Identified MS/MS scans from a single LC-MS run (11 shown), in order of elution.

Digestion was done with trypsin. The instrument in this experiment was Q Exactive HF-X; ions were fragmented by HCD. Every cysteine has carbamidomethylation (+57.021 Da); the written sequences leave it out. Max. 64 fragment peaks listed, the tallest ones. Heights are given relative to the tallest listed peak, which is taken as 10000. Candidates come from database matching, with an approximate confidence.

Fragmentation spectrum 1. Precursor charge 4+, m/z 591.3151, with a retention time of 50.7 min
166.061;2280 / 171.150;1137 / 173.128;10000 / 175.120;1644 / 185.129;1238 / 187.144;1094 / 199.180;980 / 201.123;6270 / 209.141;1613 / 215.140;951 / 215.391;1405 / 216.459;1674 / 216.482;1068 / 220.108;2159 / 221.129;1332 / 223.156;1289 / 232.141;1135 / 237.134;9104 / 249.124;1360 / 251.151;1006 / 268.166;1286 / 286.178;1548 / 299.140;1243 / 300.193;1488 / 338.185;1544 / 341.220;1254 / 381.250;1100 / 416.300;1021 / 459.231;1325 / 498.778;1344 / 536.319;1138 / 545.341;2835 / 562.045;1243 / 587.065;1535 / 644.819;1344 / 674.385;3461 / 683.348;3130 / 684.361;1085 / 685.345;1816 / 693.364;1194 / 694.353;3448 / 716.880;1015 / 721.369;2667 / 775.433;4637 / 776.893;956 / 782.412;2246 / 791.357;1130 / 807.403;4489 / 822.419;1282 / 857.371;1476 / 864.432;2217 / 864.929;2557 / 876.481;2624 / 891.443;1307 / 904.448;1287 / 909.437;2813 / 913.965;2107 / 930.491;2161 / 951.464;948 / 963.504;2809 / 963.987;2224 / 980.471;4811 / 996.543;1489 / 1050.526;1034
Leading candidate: VHTVVVSAQHAEEVTTEELRK (firm, 99%)
Chemical formula: C101H168N30O35
Calculated monoisotopic mass: 2361.2288 Da
Bond coverage: 12 of 20
Residues whose order the peaks leave open: V1-H2, S7-Q9, H10-E13, L19-K21
Peak annotations:
* 416.300 = y3 +LRK
* 545.341 = y4 +E
* 674.385 = y5 +E
* 775.433 = y6 +T
* 876.481 = y7 +T
* 721.369 = y12²⁺
* 864.432 = y15²⁺ +SAQ
* 913.965 = y16²⁺ +V
* 963.504 = y17²⁺ +V
* 237.134 = b2 +VH
* 338.185 = b3 +T
* 536.319 = b5 +VV
* 694.353 = b13²⁺
* 776.893 = y13-NH3²⁺
* 685.345 = b13-H2O²⁺
* 209.141 = a2
* 587.065 = precursor-NH3⁴⁺
* 268.166 = int. VVS-H2O
* 286.178 = int. VVS
* 300.193 = int. TVV
* 864.929 = y15²⁺+i

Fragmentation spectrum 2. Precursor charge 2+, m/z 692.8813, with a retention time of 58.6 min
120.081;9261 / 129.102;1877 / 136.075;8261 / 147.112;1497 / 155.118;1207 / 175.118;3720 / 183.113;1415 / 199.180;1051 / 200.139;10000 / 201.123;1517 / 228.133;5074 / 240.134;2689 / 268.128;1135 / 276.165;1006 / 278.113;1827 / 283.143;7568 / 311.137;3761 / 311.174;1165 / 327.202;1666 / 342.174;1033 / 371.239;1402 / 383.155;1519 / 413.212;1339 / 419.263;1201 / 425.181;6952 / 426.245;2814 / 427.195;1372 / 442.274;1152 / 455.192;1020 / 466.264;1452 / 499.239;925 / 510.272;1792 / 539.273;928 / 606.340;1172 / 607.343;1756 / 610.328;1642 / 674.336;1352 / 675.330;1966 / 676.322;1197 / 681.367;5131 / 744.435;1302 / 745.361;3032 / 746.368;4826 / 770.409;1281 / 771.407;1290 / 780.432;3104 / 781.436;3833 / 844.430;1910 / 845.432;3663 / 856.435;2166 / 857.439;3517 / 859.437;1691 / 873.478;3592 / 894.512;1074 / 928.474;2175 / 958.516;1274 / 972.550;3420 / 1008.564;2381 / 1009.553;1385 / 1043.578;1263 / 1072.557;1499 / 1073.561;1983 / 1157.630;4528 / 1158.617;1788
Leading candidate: NINAVENQILTR (firm, 99%)
Chemical formula: C58H101N19O20
Calculated monoisotopic mass: 1383.7470 Da
Bond coverage: 7 of 11
Residues whose order the peaks leave open: N1-I2, N7-L10
Peak annotations:
* 175.118 = y1 +R
* 276.165 = y2 +T
* 744.435 = y6
* 873.478 = y7 +E
* 972.550 = y8 +V
* 1043.578 = y9 +A
* 1157.630 = y10 +N
* 228.133 = b2 +NI
* 342.174 = b3 +N
* 413.212 = b4 +A
* 371.239 = y3-H2O
* 200.139 = a2

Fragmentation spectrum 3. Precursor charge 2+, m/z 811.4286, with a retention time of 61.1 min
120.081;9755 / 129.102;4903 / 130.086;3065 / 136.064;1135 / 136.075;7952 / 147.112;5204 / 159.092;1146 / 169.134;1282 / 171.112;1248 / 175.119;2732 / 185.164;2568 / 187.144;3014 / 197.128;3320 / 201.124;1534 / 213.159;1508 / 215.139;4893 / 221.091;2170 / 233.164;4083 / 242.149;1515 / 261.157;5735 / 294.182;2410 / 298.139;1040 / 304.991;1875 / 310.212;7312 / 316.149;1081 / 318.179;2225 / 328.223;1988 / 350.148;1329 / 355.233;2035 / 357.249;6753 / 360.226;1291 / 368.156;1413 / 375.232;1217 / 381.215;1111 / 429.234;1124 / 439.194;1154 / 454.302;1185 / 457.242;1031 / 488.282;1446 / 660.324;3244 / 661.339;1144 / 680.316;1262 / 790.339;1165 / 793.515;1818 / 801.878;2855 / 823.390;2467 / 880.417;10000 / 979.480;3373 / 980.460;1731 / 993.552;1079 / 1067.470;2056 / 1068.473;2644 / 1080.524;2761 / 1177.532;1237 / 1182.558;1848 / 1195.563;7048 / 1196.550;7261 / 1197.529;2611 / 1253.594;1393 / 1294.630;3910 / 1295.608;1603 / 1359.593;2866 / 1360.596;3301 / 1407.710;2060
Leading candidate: LTIVDTVGYGDQVNK (firm, 99%)
Chemical formula: C71H116N18O25
Calculated monoisotopic mass: 1620.8359 Da
Bond coverage: 12 of 14
Residues whose order the peaks leave open: L1-T2, G10-D11
Peak annotations:
* 147.112 = y1 +K
* 261.157 = y2 +N
* 360.226 = y3 +V
* 488.282 = y4 +Q
* 660.324 = y6 +GD
* 823.390 = y7 +Y
* 880.417 = y8 +G
* 979.480 = y9 +V
* 1080.524 = y10 +T
* 1195.563 = y11 +D
* 1294.630 = y12 +V
* 1407.710 = y13 +I
* 215.139 = b2 +LT
* 328.223 = b3 +I
* 129.102 = y1-H2O
* 130.086 = y1-NH3
* 1177.532 = y11-H2O
* 197.128 = b2-H2O
* 310.212 = b3-H2O
* 187.144 = a2
* 185.164 = int. IV-CO
* 201.124 = int. TV
* 213.159 = int. IV
* 221.091 = int. GY
* 298.139 = int. VDT-H2O
* 316.149 = int. VDT
* 429.234 = int. TIVD
* 136.075 = Y immonium

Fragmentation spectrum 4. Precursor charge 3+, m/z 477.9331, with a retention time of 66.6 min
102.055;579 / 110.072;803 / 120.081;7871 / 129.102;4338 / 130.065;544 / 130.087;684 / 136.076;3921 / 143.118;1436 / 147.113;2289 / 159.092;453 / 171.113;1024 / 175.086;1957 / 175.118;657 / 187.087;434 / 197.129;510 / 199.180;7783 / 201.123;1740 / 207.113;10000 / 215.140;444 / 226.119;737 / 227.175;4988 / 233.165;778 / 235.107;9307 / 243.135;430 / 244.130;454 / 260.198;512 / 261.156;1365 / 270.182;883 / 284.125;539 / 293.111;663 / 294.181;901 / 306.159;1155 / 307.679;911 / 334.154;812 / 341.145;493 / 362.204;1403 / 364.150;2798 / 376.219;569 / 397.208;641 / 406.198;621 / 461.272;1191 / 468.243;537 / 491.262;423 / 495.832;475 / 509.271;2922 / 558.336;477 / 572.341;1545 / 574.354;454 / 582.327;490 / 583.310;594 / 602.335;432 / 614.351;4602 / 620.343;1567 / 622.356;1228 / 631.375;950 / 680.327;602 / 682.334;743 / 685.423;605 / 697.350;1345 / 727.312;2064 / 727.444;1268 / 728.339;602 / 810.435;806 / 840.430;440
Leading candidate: DLKPENLLFTNK (firm, 99%)
Chemical formula: C65H106N16O20
Calculated monoisotopic mass: 1430.7769 Da
Bond coverage: 8 of 11
Residues whose order the peaks leave open: D1-L2, K3-E5
Peak annotations:
* 147.113 = y1 +K
* 261.156 = y2 +N
* 362.204 = y3 +T
* 509.271 = y4 +F
* 622.356 = y5 +L
* 602.335 = y10²⁺
* 583.310 = b5
* 697.350 = b6 +N
* 810.435 = b7 +L
* 129.102 = y1-H2O
* 130.087 = y1-NH3
* 244.130 = y2-NH3
* 491.262 = y4-H2O
* 680.327 = b6-NH3
* 397.208 = b7-NH3²⁺
* 201.123 = a2
* 341.145 = int. PEN
* 102.055 = E immonium
* 120.081 = F immonium

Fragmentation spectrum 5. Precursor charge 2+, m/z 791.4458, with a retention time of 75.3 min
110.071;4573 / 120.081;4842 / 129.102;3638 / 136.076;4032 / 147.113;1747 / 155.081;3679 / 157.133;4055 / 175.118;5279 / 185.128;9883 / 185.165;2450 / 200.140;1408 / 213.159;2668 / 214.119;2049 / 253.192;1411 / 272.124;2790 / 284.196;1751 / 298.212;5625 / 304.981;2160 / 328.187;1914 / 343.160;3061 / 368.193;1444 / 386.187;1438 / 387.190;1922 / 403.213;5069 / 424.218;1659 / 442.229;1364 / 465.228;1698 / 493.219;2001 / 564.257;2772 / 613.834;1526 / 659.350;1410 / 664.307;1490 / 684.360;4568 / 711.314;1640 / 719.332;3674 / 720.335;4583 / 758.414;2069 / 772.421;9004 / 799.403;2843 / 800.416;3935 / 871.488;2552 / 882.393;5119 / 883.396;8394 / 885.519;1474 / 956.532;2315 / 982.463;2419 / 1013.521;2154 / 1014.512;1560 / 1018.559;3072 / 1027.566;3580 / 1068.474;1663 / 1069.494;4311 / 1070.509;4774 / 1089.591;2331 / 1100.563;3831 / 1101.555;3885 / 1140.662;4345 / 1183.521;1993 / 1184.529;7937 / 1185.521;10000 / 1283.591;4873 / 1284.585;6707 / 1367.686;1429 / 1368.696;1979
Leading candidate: EAAAVLAAIPLETGQK (good, 90%)
Chemical formula: C70H120N18O23
Calculated monoisotopic mass: 1580.8774 Da
Bond coverage: 7 of 15
Residues whose order the peaks leave open: E1-A3, A8-I9, P10-Q15
Peak annotations:
* 147.113 = y1 +K
* 772.421 = y7
* 956.532 = y9 +AI
* 1027.566 = y10 +A
* 1140.662 = y11 +L
* 272.124 = b3 +EAA
* 343.160 = b4 +A
* 442.229 = b5 +V
* 129.102 = y1-H2O
* 424.218 = b5-H2O

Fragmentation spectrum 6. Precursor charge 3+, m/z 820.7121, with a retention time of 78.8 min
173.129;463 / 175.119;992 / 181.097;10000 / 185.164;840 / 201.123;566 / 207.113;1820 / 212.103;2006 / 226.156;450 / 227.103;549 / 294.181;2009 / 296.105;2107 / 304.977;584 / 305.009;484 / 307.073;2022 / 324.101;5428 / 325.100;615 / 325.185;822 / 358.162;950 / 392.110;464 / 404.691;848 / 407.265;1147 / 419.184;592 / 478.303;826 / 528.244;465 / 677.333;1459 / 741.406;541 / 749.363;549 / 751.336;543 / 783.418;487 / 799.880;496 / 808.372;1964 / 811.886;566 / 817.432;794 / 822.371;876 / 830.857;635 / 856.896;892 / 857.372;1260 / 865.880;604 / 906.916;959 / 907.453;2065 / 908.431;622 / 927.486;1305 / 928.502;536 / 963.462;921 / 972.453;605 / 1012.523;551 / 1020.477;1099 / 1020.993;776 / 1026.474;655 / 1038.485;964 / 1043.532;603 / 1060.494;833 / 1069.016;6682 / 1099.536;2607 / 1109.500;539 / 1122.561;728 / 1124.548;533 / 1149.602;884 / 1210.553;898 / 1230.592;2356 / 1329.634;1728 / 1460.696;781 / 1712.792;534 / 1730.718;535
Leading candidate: YCPNLTGGHMVMGDSFNTALFK (firm, 99%)
Chemical formula: C108H162N28O32S3
Calculated monoisotopic mass: 2459.1072 Da
Bond coverage: 12 of 21
Residues whose order the peaks leave open: Y1-C2, T6-H9, G13-D14, S15-T18, F21-K22
Peak annotations:
* 294.181 = y2 +FK
* 407.265 = y3 +L
* 478.303 = y4 +A
* 927.486 = y8
* 1099.536 = y10 +GD
* 1230.592 = y11 +M
* 1329.634 = y12 +V
* 1460.696 = y13 +M
* 906.916 = y17²⁺
* 963.462 = y18²⁺ +L
* 1020.477 = y19²⁺ +N
* 1069.016 = y20²⁺ +P
* 324.101 = b2 +YC
* 1060.494 = y20-NH3²⁺
* 296.105 = a2
* 325.185 = int. PNL

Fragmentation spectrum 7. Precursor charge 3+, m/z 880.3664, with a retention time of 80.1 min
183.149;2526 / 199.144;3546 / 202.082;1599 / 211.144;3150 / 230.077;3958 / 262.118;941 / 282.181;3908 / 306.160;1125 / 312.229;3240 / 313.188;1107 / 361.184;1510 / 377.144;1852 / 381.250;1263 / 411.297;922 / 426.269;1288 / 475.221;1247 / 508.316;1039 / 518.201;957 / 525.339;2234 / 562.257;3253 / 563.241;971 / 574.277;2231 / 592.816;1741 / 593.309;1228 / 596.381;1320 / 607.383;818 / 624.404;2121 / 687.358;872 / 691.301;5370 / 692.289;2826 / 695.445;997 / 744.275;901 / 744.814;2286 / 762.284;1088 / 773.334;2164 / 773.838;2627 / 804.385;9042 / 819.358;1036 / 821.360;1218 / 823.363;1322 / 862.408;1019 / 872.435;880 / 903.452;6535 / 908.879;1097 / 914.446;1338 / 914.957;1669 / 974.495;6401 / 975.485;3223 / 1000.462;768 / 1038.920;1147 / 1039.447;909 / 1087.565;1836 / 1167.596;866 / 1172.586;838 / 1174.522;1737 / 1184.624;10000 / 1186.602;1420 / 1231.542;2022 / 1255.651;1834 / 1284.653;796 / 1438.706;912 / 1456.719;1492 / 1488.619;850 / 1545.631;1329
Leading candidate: DNFWEMGDVGPCGPCTEIHFDR (good, 90%)
Chemical formula: C113H159N31O37S3
Calculated monoisotopic mass: 2638.0675 Da
Bond coverage: 10 of 21
Residues whose order the peaks leave open: D1-N2, E5-M6, G7-V9, P11-C12, P14-E17, H19-R22
Peak annotations:
* 574.277 = y4
* 687.358 = y5 +I
* 1174.522 = y9
* 1231.542 = y10 +G
* 1488.619 = y12 +PC
* 744.814 = y12²⁺
* 1545.631 = y13 +G
* 773.334 = y13²⁺
* 908.879 = y16²⁺ +GDV
* 1038.920 = y18²⁺ +EM
* 230.077 = b2 +DN
* 377.144 = b3 +F
* 202.082 = a2
* 773.838 = y13²⁺+i

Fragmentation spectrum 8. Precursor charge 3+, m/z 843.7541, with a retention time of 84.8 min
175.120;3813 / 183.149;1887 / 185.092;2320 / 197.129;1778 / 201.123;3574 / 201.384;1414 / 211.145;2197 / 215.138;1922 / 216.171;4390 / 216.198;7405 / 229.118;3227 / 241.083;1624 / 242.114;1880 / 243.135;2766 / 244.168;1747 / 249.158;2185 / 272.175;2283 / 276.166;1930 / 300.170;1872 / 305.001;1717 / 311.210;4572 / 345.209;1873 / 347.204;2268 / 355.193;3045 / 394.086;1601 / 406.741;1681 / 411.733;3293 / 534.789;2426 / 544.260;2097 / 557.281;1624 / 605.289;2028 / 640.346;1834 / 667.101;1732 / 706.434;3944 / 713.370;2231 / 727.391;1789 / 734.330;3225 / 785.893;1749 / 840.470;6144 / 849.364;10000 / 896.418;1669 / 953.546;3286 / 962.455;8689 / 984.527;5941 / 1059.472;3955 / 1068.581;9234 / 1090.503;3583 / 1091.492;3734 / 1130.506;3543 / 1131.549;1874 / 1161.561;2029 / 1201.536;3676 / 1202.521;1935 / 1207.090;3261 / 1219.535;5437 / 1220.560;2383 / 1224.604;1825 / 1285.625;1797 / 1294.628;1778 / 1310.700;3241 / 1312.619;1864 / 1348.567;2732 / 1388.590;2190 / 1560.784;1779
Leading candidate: RNLQQSILDLEEQLDEEEATR (firm, 99%)
Chemical formula: C104H173N31O42
Calculated monoisotopic mass: 2528.2354 Da
Bond coverage: 15 of 20
Residues whose order the peaks leave open: R1-Q5
Peak annotations:
* 175.120 = y1 +R
* 276.166 = y2 +T
* 347.204 = y3 +A
* 605.289 = y5 +EE
* 734.330 = y6 +E
* 849.364 = y7 +D
* 962.455 = y8 +L
* 1090.503 = y9 +Q
* 1219.535 = y10 +E
* 1348.567 = y11 +E
* 640.346 = b5
* 727.391 = b6 +S
* 840.470 = b7 +I
* 953.546 = b8 +L
* 1068.581 = b9 +D
* 534.789 = b9²⁺
* 1310.700 = b11 +LE
* 1201.536 = y10-H2O
* 1202.521 = y10-NH3
* 355.193 = b6-H2O²⁺
* 411.733 = b7-H2O²⁺
* 201.123 = int. SI
* 215.138 = int. LE-CO
* 229.118 = int. LD
* 243.135 = int. LE

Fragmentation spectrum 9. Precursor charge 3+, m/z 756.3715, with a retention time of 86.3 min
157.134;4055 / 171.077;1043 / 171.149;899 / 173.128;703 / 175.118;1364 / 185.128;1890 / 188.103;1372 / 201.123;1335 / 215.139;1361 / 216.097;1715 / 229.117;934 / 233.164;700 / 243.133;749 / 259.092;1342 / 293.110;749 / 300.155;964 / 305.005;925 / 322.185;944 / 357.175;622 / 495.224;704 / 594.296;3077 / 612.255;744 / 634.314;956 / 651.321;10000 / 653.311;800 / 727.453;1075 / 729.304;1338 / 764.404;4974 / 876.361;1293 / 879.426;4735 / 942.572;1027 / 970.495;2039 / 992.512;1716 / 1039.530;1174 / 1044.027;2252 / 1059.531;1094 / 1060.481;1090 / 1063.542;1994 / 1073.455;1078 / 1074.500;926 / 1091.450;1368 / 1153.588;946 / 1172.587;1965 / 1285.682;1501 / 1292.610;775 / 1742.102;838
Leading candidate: NTPTGAETGDFLALDLGGTNFR (good, 90%)
Chemical formula: C98H151N27O35
Calculated monoisotopic mass: 2266.0866 Da
Bond coverage: 10 of 21
Residues whose order the peaks leave open: N1-T2, P3-F11, G18-N20
Peak annotations:
* 175.118 = y1 +R
* 322.185 = y2 +F
* 594.296 = y5 +GTN
* 651.321 = y6 +G
* 764.404 = y7 +L
* 879.426 = y8 +D
* 992.512 = y9 +L
* 1063.542 = y10 +A
* 216.097 = b2 +NT
* 1091.450 = b11
* 1073.455 = b11-H2O
* 188.103 = a2
* 157.134 = int. LA-CO
* 185.128 = int. LA
* 201.123 = int. LD-CO
* 229.117 = int. LD
* 300.155 = int. TPT
* 357.175 = int. TPTG

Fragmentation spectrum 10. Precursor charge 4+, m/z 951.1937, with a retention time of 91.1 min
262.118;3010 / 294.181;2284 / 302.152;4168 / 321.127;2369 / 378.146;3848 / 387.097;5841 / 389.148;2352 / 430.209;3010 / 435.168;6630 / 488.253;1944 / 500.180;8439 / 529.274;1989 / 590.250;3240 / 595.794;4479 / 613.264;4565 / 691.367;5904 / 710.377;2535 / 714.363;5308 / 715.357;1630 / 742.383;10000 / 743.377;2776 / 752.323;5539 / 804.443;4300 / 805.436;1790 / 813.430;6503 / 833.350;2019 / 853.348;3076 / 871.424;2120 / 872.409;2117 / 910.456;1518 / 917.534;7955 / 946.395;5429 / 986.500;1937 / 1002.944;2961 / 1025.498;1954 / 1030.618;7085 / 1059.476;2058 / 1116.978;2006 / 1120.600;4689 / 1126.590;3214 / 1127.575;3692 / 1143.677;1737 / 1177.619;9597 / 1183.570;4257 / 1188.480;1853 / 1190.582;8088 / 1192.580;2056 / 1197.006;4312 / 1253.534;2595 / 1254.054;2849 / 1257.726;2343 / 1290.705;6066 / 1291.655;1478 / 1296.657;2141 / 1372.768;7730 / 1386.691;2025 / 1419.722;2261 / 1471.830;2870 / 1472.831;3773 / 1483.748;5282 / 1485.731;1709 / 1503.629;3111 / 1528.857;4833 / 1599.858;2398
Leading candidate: IMRPTDVPDTGLLCDLLWSDPDKDTNGWGENDR (good, 90%)
Chemical formula: C162H249N45O57S2
Calculated monoisotopic mass: 3800.7410 Da
Bond coverage: 14 of 32
Residues whose order the peaks leave open: I1-D6, P8-D9, T10-G11, S19-D20, P21-N26, G27-W28, G29-R33
Peak annotations:
* 590.250 = y5
* 833.350 = y7 +GW
* 1503.629 = y13
* 752.323 = y13²⁺
* 853.348 = y15²⁺ +SD
* 946.395 = y16²⁺ +W
* 1002.944 = y17²⁺ +L
* 1059.476 = y18²⁺ +L
* 1116.978 = y19²⁺ +D
* 1197.006 = y20²⁺ +C
* 1253.534 = y21²⁺ +L
* 714.363 = b6
* 813.430 = b7 +V
* 1025.498 = b9 +PD
* 1183.570 = b11 +TG
* 1296.657 = b12 +L
* 1188.480 = y20-NH3²⁺
* 389.148 = int. LCD

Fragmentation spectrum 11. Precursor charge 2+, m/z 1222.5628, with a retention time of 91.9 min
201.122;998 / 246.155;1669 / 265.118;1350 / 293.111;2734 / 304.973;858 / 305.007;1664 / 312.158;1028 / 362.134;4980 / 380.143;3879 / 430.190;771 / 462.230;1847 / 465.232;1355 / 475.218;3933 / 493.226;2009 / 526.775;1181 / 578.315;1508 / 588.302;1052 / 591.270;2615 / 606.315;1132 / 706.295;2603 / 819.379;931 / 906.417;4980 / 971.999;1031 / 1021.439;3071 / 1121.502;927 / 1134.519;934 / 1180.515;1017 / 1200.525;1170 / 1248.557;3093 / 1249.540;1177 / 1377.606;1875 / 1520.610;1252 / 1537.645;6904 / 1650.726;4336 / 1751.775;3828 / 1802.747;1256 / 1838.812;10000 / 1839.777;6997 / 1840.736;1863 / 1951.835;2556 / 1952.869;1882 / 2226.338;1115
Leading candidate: YESIISTLCENLDSLDESEAR (firm, 99%)
Chemical formula: C101H162N26O42S
Calculated monoisotopic mass: 2443.1061 Da
Bond coverage: 17 of 20
Residues whose order the peaks leave open: Y1-E2, S18-E19, A20-R21
Peak annotations:
* 246.155 = y2 +AR
* 462.230 = y4 +SE
* 591.270 = y5 +E
* 706.295 = y6 +D
* 819.379 = y7 +L
* 906.417 = y8 +S
* 1021.439 = y9 +D
* 1134.519 = y10 +L
* 1248.557 = y11 +N
* 1377.606 = y12 +E
* 1537.645 = y13 +C
* 1650.726 = y14 +L
* 1751.775 = y15 +T
* 1838.812 = y16 +S
* 293.111 = b2 +YE
* 380.143 = b3 +S
* 493.226 = b4 +I
* 606.315 = b5 +I
* 1520.610 = y13-NH3
* 362.134 = b3-H2O
* 475.218 = b4-H2O
* 588.302 = b5-H2O
* 265.118 = a2
* 465.232 = a4
* 578.315 = a5
* 201.122 = int. SI
* 430.190 = int. NLDS